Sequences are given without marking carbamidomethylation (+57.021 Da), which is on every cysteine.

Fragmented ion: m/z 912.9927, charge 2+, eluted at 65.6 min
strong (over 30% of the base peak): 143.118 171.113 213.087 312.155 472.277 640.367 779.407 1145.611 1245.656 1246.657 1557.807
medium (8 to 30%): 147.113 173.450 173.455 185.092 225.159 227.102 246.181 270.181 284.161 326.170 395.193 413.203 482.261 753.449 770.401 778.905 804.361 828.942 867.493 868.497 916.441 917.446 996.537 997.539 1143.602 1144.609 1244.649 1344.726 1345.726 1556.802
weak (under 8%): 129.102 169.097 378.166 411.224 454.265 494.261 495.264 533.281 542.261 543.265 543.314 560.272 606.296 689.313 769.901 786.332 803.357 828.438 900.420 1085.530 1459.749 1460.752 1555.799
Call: AVVPDVTFENIPAPEVK
How sure: confident, 99%
Modifications: none
Precursor error: +2.2 ppm
Protein match: Hydrogenase-4 component A, iron-sulfur cluster containing subunit (hyfA, A0AA86ANB0)
Location: 180-196
Protein's organism: Sulfurospirillum multivorans
What each peak is: 147.113 y1 +K; 246.181 y2 +V; 472.277 y4 +PE; 543.314 y5 +A; 640.367 y6 +P; 753.449 y7 +I; 867.493 y8 +N; 996.537 y9 +E; 1143.602 y10 +F; 1244.649 y11 +T; 1555.799 y14 +PDV; 171.113 b2 +AV; 270.181 b3 +V; 482.261 b5 +PD; 129.102 y1-H2O; 454.265 y4-H2O; 143.118 a2; 312.155 internal-VPD; 326.170 internal-PEV; 378.166 internal-TFE; 395.193 internal-PAPE; 411.224 internal-VVPD; 413.203 internal-PDVT; 494.261 internal-PAPEV; 560.272 internal-PDVTF; 689.313 internal-PDVTFE

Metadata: Species in the dataset: Sulfurospirillum multivorans and Sulfurospirillum cavolei NBRC 109482. The sample: material: cells; extract: crude extract, short SDS gel cleanup. Proteins were cut into peptides with trypsin. Measured on Orbitrap Fusion (HCD).